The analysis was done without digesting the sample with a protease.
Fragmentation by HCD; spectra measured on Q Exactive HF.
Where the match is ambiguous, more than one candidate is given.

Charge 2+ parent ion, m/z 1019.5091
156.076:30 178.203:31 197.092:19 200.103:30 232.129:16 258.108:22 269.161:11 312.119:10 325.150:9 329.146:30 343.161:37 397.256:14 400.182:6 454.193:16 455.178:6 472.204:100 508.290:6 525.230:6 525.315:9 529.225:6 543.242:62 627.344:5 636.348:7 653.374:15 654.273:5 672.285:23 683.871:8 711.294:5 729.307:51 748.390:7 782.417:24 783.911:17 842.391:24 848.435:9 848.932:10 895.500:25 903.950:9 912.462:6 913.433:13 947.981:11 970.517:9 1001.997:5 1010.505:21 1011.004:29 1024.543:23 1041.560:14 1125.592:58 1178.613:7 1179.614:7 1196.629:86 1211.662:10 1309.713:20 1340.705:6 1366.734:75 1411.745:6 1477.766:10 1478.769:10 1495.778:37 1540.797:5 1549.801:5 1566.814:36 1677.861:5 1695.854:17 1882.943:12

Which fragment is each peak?
156.076 (y1), 197.092 (b2-H2O), 200.103 (int AQ), 258.108 (int QE), 269.161 (y2), 325.150 (b3-H2O), 329.146 (int AQE), 343.161 (b3), 397.256 (y3), 400.182 (int AQEA), 454.193 (b4-H2O), 455.178 (b4-NH3), 472.204 (b4), 508.290 (y4-NH3), 525.230 (b5-H2O), 525.315 (y4), 543.242 (b5), 636.348 (y5-NH3), 653.374 (y5), 654.273 (b6-H2O), 672.285 (b6), 683.871 (y12++), 711.294 (b7-H2O), 729.307 (b7), 748.390 (y13++), 782.417 (y6), 783.911 (y14++), 842.391 (b8), 848.435 (y15++), 848.932 (y15++ isotope), 895.500 (y7), 903.950 (y16-NH3++), 912.462 (y16++), 913.433 (b9), 947.981 (y17++), 1010.505 (precursor-H2O++), 1011.004 (precursor-NH3++), 1024.543 (y8), 1125.592 (y9), 1178.613 (y10-H2O), 1179.614 (y10-H2O isotope), 1196.629 (y10), 1309.713 (y11), 1366.734 (y12), 1477.766 (y13-H2O), 1478.769 (y13-H2O isotope), 1495.778 (y13), 1549.801 (y14-NH3), 1566.814 (y14), 1695.854 (y15), 1882.943 (b17)

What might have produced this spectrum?
1. (ac)-TAQEAEGLATELEQQKLH - almost certain, 99%

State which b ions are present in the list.
b3, b4, b5, b6, b7, b8, b9 and b17.

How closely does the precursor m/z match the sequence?
The error is +1.1 ppm relative to the theoretical m/z of 1019.5080.

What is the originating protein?
NAC-A/B domain-containing protein (LOC112285852, A0A2K1K7Z6), residues 2 to 19.